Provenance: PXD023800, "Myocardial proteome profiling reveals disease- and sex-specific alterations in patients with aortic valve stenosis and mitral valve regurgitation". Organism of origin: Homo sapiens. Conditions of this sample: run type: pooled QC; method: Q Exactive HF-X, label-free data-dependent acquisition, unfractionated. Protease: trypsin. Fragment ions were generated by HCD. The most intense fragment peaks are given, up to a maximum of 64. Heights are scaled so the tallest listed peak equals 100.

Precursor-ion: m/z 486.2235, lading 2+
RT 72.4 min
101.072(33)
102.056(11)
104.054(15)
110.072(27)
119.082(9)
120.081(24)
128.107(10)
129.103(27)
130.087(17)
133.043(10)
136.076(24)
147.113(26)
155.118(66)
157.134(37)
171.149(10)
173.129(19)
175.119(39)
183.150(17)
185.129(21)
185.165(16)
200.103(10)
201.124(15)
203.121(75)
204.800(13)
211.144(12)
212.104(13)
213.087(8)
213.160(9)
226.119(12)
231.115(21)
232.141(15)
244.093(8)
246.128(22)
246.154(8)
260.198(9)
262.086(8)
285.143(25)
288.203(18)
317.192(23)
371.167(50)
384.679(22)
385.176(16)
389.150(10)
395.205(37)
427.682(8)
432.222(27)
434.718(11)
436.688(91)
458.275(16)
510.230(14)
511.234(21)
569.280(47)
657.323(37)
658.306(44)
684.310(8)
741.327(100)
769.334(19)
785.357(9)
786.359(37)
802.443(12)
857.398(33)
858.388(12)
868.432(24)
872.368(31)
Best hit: VMGDHDAAR, high
Elemental formula: C38H62N14O14S
Calculated mass: 970.4291 Da
Matched intensity: 39%
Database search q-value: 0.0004
Taxon: Homo sapiens
Order not shown by the fragments: none
Assignments:
104.054,immonium M
110.072,immonium H
175.119,y1
203.121,a2
231.115,b2
246.154,y2
285.143,y5²⁺
317.192,y3
371.167,y7²⁺
427.682,y8-H2O²⁺
432.222,y4
436.688,y8²⁺
569.280,y5
684.310,y6
741.327,y7
872.368,y8